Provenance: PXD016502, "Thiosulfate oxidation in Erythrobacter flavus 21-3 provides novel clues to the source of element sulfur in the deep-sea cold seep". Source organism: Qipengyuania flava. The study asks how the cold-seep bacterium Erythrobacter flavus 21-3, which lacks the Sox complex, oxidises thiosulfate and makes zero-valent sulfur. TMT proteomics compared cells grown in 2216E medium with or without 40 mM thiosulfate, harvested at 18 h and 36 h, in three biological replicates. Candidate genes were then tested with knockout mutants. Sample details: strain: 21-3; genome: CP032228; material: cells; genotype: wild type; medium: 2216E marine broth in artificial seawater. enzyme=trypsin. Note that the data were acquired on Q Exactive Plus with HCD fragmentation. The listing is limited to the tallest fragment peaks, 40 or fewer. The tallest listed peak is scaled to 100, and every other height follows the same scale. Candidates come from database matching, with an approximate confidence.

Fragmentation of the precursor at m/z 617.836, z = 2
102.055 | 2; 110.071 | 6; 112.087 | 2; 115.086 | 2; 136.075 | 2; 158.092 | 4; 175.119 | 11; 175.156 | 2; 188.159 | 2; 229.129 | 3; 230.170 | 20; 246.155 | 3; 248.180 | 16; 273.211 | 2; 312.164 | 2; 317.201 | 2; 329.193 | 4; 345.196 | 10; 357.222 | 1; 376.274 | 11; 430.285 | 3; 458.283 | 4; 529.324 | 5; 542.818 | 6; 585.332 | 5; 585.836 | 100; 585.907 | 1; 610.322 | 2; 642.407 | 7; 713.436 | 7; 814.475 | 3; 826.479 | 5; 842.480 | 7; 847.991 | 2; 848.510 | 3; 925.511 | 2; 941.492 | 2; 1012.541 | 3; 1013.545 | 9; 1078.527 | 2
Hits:
  (tmt)-DIALAEM(ox)AR [0.99]
Modifications: a TMT 6/10/11-plex tag on the N-terminus and oxidation on M7
Molecular formula: C49[13C]4H92N13[15N]O17S
Theoretical neutral mass: 1233.6590 Da
Bond coverage: 8 of 8
Observed mass: 1233.657 Da
What each peak is:
precursor-64^2	585.836
cleaved tag	230.170
y1	175.119
b1	345.196
b6	842.480
b4	642.407
b5	713.436
y8-64	826.479
b3	529.324
y3-64	329.193
y1-17	158.092
b2	458.283
y2	246.155
a2	430.285
y2-17	229.129
imm(E)	102.055
b7-64	925.511
imm(R-17)	112.087
a1	317.201